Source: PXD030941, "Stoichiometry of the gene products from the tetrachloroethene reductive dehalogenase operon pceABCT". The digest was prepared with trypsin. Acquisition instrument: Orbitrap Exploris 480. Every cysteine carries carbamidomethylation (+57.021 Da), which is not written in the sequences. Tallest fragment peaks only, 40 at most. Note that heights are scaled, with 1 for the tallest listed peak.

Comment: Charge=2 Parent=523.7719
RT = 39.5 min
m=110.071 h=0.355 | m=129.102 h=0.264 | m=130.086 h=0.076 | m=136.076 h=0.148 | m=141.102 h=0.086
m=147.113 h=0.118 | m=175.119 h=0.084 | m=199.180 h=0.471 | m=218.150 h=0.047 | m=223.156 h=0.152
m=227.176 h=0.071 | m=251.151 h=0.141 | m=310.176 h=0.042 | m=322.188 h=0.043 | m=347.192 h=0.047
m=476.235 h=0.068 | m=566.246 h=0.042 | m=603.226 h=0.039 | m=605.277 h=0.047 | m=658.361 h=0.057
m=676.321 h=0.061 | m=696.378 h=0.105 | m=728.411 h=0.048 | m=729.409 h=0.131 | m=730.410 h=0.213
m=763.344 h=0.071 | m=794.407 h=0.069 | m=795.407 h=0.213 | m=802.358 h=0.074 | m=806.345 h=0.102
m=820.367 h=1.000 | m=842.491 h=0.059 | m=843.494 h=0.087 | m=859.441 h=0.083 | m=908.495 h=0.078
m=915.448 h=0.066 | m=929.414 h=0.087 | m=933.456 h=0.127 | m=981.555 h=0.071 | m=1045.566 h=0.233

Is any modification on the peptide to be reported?
No, there is none to report.

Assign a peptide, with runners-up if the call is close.
LIGSAEEEAK 99%

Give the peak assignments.
820.367 is y8, 199.180 is a2, 129.102 is y1-18, 933.456 is y9, 147.113 is y1, 130.086 is y1-17, 802.358 is y8-18, 763.344 is y7, 227.176 is b2, 476.235 is y4, 915.448 is y9-18, 676.321 is y6, 218.150 is y2, 347.192 is y3, 605.277 is y5

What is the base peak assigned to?
m/z: 820.367 | Ion: y8 | Description: the last 8 residues (GSAEEEAK), charge 1+

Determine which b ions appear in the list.
b2.

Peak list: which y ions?
y1, y2, y3, y4, y5, y6, y7, y8 and y9.

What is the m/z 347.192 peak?
m/z 347.192 is assigned as y3, that is, the last 3 residues (EAK), charge 1+.